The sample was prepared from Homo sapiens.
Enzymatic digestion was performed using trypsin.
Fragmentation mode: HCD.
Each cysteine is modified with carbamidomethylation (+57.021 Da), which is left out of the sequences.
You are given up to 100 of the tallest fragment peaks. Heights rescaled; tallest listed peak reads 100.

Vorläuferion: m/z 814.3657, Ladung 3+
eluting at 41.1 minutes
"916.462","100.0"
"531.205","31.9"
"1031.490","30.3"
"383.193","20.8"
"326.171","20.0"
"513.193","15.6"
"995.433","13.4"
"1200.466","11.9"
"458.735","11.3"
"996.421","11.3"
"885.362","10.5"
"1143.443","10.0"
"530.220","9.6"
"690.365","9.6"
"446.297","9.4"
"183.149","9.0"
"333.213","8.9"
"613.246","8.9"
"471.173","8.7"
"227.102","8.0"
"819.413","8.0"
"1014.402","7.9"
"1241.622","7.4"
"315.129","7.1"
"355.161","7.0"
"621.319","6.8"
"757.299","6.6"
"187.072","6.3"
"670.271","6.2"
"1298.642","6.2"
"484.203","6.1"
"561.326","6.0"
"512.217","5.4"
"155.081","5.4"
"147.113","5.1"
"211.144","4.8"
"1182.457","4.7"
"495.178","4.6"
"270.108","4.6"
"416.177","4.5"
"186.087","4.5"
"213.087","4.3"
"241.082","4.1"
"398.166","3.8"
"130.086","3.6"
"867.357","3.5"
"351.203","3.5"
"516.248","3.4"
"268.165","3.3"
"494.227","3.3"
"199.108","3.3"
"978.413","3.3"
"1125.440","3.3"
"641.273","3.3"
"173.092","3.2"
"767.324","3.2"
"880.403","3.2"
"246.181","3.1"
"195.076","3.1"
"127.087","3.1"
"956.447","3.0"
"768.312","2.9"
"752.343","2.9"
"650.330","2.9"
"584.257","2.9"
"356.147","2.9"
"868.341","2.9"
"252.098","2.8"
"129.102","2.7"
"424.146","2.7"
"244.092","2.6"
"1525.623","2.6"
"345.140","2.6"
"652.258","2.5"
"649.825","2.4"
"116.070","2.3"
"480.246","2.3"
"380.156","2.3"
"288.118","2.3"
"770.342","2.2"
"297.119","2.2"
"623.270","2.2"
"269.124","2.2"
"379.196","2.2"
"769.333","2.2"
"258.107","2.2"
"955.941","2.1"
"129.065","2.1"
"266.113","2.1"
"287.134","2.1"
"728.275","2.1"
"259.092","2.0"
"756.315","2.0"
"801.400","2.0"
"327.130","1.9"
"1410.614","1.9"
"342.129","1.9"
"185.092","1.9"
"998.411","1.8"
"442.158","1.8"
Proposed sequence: AGGQ(deam)TDPEQEEGPLDPEEDLSVK 0.99
Elemental formula: C101H157N25O45
Monoisotopic mass: 2440.0765 Da
Explained intensity: 81%
Cleavages seen: 19 of 22
Observed mass: 2440.075 Da
Residues the ladder does not order: A1-G2, P7-E8, P13-L14
Peak assignments:
mz,ion
127.087,internal GP-CO
129.065,b2
129.102,y1-H2O
130.086,y1-NH3
147.113,y1
155.081,internal GP
183.149,internal PL-CO
185.092,internal DP-CO
186.087,b3
187.072,internal GQ(deam)
199.108,internal PE-CO
211.144,internal PL
213.087,internal DP
227.102,internal PE
241.082,internal EE-H2O
244.092,internal GGQ(deam)
246.181,y2
258.107,internal EQ
259.092,internal EE
268.165,internal GPL
270.108,internal GQ(deam)T-H2O
287.134,a4
288.118,internal GQ(deam)T
297.119,b4-H2O
315.129,b4
326.171,internal PLD
333.213,y3
342.129,internal DPE
345.140,internal GGQ(deam)T
355.161,internal PEQ
356.147,internal PEE
383.193,internal GPLD
398.166,b5-H2O
416.177,b5
446.297,y4
458.735,y8(2+)
471.173,internal DPEE
484.203,internal PEQE
513.193,b6-H2O
516.248,y9(2+)
531.205,b6
561.326,y5
584.257,internal PEEDL
613.246,internal PEQEE
621.319,y11(2+)
649.825,y12(2+)
650.330,y12(2+) isotope
670.271,internal PEQEEG
690.365,y6
757.299,b8
801.400,y7-H2O
819.413,y7
885.362,b9
916.462,y8
955.941,y17(2+)
956.447,y17(2+) isotope
1014.402,b10
1031.490,y9
1125.440,b11-H2O
1143.443,b11
1182.457,b12-H2O
1200.466,b12
1241.622,y11
1298.642,y12
1410.614,b14
1525.623,b15